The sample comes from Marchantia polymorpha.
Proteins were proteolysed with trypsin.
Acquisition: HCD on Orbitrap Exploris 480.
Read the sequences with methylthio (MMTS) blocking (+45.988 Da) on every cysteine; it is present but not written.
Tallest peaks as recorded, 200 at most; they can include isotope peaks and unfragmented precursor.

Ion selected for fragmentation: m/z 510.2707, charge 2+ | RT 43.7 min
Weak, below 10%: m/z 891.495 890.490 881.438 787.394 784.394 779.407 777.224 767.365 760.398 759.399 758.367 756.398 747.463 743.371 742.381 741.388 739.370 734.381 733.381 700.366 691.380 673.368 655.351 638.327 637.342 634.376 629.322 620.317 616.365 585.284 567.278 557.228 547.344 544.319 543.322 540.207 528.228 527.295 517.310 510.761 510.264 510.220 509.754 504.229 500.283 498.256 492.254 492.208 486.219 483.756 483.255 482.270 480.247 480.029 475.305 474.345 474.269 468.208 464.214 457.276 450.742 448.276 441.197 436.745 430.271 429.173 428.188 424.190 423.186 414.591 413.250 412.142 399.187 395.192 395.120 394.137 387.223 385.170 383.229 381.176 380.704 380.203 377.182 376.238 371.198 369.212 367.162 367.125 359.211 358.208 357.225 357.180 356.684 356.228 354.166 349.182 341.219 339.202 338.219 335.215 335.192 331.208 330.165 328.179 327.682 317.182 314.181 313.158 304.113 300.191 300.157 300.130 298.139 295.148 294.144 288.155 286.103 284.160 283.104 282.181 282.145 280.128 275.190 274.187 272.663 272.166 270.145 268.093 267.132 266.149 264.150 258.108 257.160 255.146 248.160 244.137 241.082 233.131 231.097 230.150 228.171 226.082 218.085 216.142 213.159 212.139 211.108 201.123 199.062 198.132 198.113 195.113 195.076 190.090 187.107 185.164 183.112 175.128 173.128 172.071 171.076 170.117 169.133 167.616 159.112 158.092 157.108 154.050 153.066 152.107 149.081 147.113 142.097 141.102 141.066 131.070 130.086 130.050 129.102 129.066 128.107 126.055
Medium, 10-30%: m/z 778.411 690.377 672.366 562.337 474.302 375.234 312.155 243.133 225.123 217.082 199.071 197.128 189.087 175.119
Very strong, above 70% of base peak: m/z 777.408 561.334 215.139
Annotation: 157.108 y1-H2O, 158.092 y1-NH3, 159.112 int. SV-CO, 173.128 int. LS-CO, 175.119 y1, 183.112 int. LS-H2O, 187.107 int. SV, 189.087 int. SE-CO, 190.090 int. SE-CO M+1, 199.071 int. SE-H2O, 201.123 int. LS, 215.139 a2, 216.142 a2 M+1, 217.082 int. SE, 218.085 int. SE M+1, 225.123 b2-H2O, 243.133 b2, 244.137 b2 M+1, 257.160 y2-NH3, 270.145 int. SVT-H2O, 272.166 y5-H2O++, 274.187 y2, 275.190 y2 M+1, 282.181 int. VTV-H2O, 286.103 int. SES-H2O, 288.155 int. SVT, 300.191 int. VTV, 304.113 int. SES, 312.155 b3-H2O, 313.158 b3-H2O M+1, 330.165 b3, 357.225 y3-H2O, 358.208 y3-NH3, 359.211 y3-NH3 M+1, 375.234 y3, 376.238 y3 M+1, 380.203 y7-H2O++, 380.704 y7-H2O++ M+1, 387.223 int. SVTV, 436.745 y8-H2O++, 441.197 b4-H2O, 457.276 y4-NH3, 474.302 y4, 475.305 y4 M+1, 528.228 b5-H2O, 543.322 y5-H2O, 561.334 y5, 562.337 y5 M+1, 672.366 y6-H2O, 673.368 y6-H2O M+1, 690.377 y6, 691.380 y6 M+1, 759.399 y7-H2O, 760.398 y7-H2O M+1, 777.408 y7, 778.411 y7 M+1, 890.490 y8, 891.495 y8 M+1
Sequence: ELSESVTVR, probability 99%
PTMs: none
Formula: C42H74N12O17
Calculated mass: 1018.5295 Da
Matched intensity: 72%
Bond coverage: 8 of 8
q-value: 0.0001
Probable co-eluting peptide: KVQGNQELSVISTK, charge 3, m/z 510.95; its peaks: 147.113 y1, 228.171 b2, 248.160 y2, 335.192 y3, 356.228 b3, 413.250 b4, 448.276 y4, 527.295 b5, 547.344 y5, 634.376 y6, 655.351 b6, 747.463 y7, 784.394 b7